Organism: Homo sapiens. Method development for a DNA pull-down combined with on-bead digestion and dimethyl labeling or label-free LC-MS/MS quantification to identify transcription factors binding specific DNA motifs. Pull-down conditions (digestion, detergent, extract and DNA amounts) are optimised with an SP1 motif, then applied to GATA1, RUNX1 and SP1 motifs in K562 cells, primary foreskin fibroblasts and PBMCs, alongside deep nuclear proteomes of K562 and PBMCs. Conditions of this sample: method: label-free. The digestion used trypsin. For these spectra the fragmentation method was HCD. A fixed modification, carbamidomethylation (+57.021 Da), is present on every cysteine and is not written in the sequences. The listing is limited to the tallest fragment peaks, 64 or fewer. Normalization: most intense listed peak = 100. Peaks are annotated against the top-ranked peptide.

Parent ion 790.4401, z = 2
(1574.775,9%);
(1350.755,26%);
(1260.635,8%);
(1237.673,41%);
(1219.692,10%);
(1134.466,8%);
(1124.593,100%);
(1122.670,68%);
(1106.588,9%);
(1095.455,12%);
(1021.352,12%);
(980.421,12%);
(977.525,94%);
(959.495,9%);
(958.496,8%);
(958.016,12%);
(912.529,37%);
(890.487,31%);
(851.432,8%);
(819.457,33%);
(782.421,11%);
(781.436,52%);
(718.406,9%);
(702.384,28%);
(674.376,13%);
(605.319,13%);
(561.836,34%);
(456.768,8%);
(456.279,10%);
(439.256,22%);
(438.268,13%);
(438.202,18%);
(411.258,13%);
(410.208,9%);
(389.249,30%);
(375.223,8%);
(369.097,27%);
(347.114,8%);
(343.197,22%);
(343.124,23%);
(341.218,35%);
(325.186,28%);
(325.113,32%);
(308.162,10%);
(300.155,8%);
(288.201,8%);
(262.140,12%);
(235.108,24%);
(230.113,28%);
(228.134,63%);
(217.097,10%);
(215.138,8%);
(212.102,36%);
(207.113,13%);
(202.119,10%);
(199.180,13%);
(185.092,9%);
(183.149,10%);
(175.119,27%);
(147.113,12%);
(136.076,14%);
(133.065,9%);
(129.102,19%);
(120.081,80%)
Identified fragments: 175.119 y1; 288.201 y2; 389.249 y3; 605.319 y5; 718.406 y6; 819.457 y7; 890.487 y8; 977.525 y9; 1124.593 y10; 1237.673 y11; 1350.755 y12; 230.113 b2; 343.197 b3; 456.279 b4; 1106.588 y10-18; 212.102 b2-18; 325.186 b3-18; 438.268 b4-18; 439.256 b4-17; 202.119 a2; 781.436 parent-18^2+; 207.113 internal-FS-28; 215.138 internal-TL; 217.097 internal-FS-18; 235.108 internal-FS; 120.081 Imm-F
Candidates: {"QTLLFSATLTDTLR": "firm, 99%"}
Theoretical neutral mass: 1578.8617 Da
Precursor mass error: +2.5 ppm
Explained intensity: 54%
Protein match: Probable ATP-dependent RNA helicase DDX49 (DDX49, Q9Y6V7)
Location: 181-194
Precursor neutral mass: 1578.866 Da